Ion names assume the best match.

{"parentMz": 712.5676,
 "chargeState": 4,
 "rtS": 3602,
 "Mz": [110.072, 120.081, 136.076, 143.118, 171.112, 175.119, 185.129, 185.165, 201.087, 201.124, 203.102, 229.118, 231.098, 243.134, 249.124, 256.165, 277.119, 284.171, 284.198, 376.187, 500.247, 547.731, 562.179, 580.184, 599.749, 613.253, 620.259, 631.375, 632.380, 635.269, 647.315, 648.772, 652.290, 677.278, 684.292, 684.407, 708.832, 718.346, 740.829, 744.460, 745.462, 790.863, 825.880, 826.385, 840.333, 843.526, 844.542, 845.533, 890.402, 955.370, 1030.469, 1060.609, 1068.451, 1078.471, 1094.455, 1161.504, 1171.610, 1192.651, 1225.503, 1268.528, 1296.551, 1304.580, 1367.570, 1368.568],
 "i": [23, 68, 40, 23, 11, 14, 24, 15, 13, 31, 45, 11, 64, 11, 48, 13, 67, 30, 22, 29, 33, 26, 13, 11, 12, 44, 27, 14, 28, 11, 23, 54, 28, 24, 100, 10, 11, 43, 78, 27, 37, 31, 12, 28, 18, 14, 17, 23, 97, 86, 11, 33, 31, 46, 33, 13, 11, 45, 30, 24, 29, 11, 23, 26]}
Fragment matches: 284.171 -> y2, 500.247 -> y4, 647.315 -> y5, 718.346 -> y6, 890.402 -> y8, 1094.455 -> y10, 547.731 -> y10^2+, 1225.503 -> y11, 613.253 -> y11^2+, 1296.551 -> y12, 648.772 -> y12^2+, 1367.570 -> y13, 684.292 -> y13^2+, 740.829 -> y14^2+, 825.880 -> y16^2+, 277.119 -> b2, 376.187 -> b3, 620.259 -> b5, 677.278 -> b6, 840.333 -> b7, 955.370 -> b8, 1068.451 -> b9, 1268.528 -> b11, 1161.504 -> y11-CH4SO, 652.290 -> y13-CH4SO^2+, 708.832 -> y14-CH4SO^2+, 249.124 -> a2, 143.118 -> internal AV-CO, 171.112 -> internal AV, 185.129 -> internal LA, 201.087 -> internal EA, 201.124 -> internal EV-CO, 229.118 -> internal EV, 243.134 -> internal LE, 256.165 -> internal LAA, 284.198 -> internal AVL, 110.072 -> H immonium, 120.081 -> F immonium, 136.076 -> Y immonium, 1368.568 -> y13 isotope
Likeliest peptide: FEVEDGYDLEAVLAAMGM(ox)GDAFSEHK
Confidence: fairly confident
Runners-up: none close
Mods: oxidation on M18 | Chemical formula: C124H183N29O44S2 | Error: -0.1 ppm | Backbone bonds with an ion: 19 of 25 | Protein: Serpin B13 (SERPINB13, Q9UIV8) | Taxon: Homo sapiens | Neutral mass: 2846.241 Da | Residues the ladder does not order: F1-E2, E4-D5, G17-M18, G19-D20, S23-E24, H25-K26

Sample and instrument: The sample material stems from Homo sapiens. Enzyme: trypsin. Fragmentation was carried out by HCD.